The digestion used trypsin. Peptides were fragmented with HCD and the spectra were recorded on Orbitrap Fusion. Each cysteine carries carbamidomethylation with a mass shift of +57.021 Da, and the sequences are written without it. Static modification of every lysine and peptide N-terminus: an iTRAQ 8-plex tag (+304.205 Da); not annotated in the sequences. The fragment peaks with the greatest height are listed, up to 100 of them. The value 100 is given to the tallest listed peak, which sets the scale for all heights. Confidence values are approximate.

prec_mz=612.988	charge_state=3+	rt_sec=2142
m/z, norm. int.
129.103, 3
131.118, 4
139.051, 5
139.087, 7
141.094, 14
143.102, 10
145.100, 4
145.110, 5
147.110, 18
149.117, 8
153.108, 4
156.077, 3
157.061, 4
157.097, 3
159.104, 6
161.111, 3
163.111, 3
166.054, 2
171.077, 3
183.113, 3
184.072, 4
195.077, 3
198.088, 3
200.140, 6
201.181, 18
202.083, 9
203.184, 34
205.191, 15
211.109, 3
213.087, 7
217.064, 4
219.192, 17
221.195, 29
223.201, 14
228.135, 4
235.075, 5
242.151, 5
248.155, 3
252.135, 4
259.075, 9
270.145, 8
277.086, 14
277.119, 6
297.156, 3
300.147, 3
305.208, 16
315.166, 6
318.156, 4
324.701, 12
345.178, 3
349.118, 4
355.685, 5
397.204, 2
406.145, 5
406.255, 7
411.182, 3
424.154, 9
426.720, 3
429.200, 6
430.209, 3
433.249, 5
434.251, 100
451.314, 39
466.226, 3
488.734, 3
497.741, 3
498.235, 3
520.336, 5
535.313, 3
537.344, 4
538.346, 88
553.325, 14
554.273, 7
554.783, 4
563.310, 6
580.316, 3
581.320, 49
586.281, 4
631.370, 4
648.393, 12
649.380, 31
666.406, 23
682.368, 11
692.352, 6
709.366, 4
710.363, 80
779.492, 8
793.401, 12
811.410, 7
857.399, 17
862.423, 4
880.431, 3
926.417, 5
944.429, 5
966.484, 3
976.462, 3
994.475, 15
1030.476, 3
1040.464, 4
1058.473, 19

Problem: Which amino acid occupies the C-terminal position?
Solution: Residue: lysine (K).

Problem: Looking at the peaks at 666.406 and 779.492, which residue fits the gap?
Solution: Subtraction gives 113.086, which matches the residue mass of leucine or isoleucine (L/I) (113.084).

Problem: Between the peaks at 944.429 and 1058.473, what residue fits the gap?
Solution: The spacing comes out at 114.044. That corresponds to asparagine (N), residue mass 114.043.

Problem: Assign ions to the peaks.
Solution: y1 (451.31) | y2 (538.35) | y3 (666.41) | y4 (779.49) | b1 (434.25) | b2 (581.32) | b3 (710.36) | b4 (857.40) | b5 (944.43) | b6 (1058.47) | y2-18 (520.34) | y3-18 (648.39) | y3-17 (649.38) | y3-18(2+) (324.70) | b2-18 (563.31) | b3-18 (692.35) | b4-64 (793.40) | b5-64 (880.43) | b5-18 (926.42) | b6-64 (994.48) | b6-18 (1040.46) | a1 (406.26) | a2 (553.33) | a3 (682.37) | a6 (1030.48) | int(SN-18) (184.07) | int(NL-28) (200.14) | int(SN) (202.08) | int(M(ox)S-18) (217.06) | int(NL) (228.14) | int(M(ox)S) (235.08) | int(LQ) (242.15) | int(EM(ox)-18) (259.08) | int(EM(ox)) (277.09) | int(FE) (277.12) | int(SNL-18) (297.16) | int(SNL) (315.17) | int(M(ox)SN) (349.12) | int(FEM(ox)) (424.15)

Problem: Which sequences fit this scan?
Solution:
1) EFEM(ox)SNLQSK	near certain, 99%

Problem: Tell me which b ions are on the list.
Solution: b1, b2, b3, b4, b5 and b6.